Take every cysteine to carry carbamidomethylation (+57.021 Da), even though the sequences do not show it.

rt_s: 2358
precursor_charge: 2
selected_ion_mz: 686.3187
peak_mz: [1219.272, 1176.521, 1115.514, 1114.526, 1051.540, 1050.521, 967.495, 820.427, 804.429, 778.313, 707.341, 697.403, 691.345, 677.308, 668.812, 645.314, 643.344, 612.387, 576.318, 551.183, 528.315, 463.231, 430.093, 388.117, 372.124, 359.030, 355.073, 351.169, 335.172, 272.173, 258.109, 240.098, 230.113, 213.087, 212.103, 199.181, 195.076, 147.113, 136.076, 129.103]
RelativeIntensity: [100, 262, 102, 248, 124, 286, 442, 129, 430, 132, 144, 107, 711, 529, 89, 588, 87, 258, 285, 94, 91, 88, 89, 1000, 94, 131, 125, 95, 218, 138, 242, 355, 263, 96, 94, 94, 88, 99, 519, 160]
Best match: QEM(ox)YIDLQGMK
Reliability: 0.99
Calculated monoisotopic mass: 1370.6210 Da | Explained intensity: 63% | Backbone bonds with an ion: 8 of 10 | Stretches of unproven order: Q1-E2, G9-M10
Peaks accounted for: y1 147.113 | y3 335.172 | y4 463.231 | y5 576.318 | y6 691.345 | y7 804.429 | y8 967.495 | y9 1114.526 | b2 258.109 | y1-H2O 129.103 | b2-H2O 240.098 | b3-NH3 388.117 | b4-NH3 551.183 | b6-H2O 778.313 | a2 230.113 | prec-H2O²⁺ 677.308 | imm. Y 136.076

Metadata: Sample source (organism): Homo sapiens. Proteolysis: trypsin. Spectra were acquired by HCD fragmentation.